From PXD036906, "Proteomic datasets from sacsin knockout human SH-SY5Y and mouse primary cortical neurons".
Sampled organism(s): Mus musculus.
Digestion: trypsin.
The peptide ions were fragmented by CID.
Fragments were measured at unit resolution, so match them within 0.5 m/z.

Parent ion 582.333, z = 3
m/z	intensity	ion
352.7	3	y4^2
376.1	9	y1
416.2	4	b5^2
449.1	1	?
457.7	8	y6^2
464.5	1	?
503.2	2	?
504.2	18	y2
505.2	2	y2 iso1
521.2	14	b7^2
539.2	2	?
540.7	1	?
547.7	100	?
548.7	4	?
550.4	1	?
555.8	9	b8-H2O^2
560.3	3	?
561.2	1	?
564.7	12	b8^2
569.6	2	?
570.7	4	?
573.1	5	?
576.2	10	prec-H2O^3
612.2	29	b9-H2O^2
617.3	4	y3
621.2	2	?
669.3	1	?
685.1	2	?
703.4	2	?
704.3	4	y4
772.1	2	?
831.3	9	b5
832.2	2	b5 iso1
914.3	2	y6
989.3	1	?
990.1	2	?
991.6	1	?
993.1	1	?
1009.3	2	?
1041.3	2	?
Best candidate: (tmt)-SEEQQPLSLQK(tmt) [0.99]
Monoisotopic mass: 1743.9773 Da; Backbone bonds with an ion: 5 of 10; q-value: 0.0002; Measured neutral mass: 1743.977 Da; Residues the ladder does not order: S1-Q5, P6-L7